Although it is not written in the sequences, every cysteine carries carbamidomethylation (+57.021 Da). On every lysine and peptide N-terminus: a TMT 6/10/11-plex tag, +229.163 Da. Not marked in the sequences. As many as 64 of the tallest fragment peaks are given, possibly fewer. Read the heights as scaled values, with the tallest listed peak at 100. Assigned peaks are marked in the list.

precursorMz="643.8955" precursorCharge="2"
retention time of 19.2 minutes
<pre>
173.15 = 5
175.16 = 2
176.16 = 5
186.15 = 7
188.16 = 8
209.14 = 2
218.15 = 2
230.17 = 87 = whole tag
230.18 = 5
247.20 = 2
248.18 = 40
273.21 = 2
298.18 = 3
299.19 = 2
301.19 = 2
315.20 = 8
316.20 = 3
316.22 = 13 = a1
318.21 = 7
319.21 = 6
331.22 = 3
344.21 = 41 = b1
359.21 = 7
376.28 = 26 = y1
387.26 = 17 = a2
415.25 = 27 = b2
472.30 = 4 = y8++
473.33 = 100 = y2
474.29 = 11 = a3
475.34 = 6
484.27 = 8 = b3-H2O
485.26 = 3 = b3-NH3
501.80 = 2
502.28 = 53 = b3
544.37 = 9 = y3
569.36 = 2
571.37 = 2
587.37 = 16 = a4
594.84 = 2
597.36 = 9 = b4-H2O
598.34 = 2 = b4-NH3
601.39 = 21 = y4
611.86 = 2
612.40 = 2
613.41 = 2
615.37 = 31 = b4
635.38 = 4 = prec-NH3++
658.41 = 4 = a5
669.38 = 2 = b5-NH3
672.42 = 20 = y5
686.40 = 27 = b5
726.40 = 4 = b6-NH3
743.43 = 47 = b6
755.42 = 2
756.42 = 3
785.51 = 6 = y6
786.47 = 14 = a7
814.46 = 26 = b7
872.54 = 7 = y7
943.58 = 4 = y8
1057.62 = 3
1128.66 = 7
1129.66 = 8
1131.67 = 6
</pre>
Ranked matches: {"NASLAGAPK": 0.99}
Calculated monoisotopic mass: 1285.7760 Da
Precursor error: +0.4 ppm
Cleavages seen: 8 of 8
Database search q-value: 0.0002
Protein: [Pyruvate dehydrogenase (acetyl-transferring)] kinase isozyme 2, mitochondrial (Pdk2, Q64536)
Position in protein: 10-18
Protein's organism: Rattus norvegicus
Measured neutral mass: 1285.776 Da
Residues the ladder does not order: none

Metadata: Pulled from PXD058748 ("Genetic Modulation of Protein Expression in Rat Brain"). Biological source: Rattus norvegicus. The sample: material: whole brain. The proteins were cleaved with trypsin. Setup: Orbitrap Fusion, HCD.